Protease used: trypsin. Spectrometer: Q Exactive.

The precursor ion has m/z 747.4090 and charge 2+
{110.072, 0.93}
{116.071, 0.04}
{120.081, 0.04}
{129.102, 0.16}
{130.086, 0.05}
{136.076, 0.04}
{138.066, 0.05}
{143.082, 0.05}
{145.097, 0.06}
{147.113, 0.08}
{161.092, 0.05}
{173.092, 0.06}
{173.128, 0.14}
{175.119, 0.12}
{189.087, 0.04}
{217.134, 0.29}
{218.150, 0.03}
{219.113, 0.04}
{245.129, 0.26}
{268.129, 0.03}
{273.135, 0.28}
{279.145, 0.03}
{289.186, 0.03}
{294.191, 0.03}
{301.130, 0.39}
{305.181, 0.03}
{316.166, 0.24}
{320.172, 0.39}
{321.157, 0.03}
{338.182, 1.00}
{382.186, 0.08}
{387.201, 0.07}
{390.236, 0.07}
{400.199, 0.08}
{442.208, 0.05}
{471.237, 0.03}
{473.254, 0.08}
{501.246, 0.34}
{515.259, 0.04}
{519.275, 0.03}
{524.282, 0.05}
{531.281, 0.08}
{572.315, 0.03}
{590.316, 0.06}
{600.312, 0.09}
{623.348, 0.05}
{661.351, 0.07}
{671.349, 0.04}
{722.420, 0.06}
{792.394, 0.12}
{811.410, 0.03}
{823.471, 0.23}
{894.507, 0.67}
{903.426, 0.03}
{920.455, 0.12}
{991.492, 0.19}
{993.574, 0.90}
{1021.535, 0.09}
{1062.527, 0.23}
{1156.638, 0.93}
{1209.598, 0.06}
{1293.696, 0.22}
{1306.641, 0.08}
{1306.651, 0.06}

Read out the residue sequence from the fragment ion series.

Precursor record: m/z 747.4090 | charge 2+ | neutral mass 1492.803 Da.

y-ion series, C-terminus onward, starting at 19.018 (water plus a proton):
y1 175.119: +156.101 = R
y ion 524.282: +349.163 = a gap, left open
y ion 623.348: +99.066 = V
y ion 722.420: +99.072 = V
y ion 823.471: +101.051 = T
y ion 894.507: +71.036 = A
y ion 993.574: +99.067 = V
y ion 1293.696: +300.122 = a gap that could be H + Y, or N + W
MH+ - last y ion: 200.11 = a gap that could be L/I + S, or T + V

Reading from the N-terminal end, the b series starts at a proton (1.007):
b ion 338.182: +337.175 = a gap, left open
b ion 501.246: +163.064 = Y
b ion 600.312: +99.066 = V
b ion 671.349: +71.037 = A
b ion 1156.638: +485.289 = a gap, left open
Beyond the last b ion, up to the whole peptide (MH+, less water): 319.16 = a gap that could be R + Y

From b 338.182, y 1293.696 and the neutral mass: 137.06 = H
From b 1156.638, y 524.282 and the neutral mass: 186.10 = a gap that could be S + V
From b 1156.638, y 175.119 and the neutral mass: 163.06 = Y

Putting the steps together: [200.11 Da]HYVATVV[186.10 Da]YR. This is not a full sequence.

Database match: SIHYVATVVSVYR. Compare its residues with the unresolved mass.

The gap of 200.11 is SI, calculated 200.116.
The gap of 186.10 is SV, calculated 186.100.
Calculated mass 1492.804 Da; observed 1492.803 Da.

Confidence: confident, 99%
Assignments:
y1: 175.119
y4: 524.282
y5: 623.348
y6: 722.420
y7: 823.471
y8: 894.507
y9: 993.574
y11: 1293.696
b3: 338.182
b4: 501.246
b5: 600.312
b6: 671.349
b11: 1156.638
y2-NH3: 321.157
b3-H2O: 320.172
a2: 173.128
a4: 473.254
int. AT-CO: 145.097
int. AT: 173.092
int. HY-CO: 273.135
int. HY: 301.130
int. HYV: 400.199
int. HYVA: 471.237
Imm-H: 110.072
Imm-Y: 136.076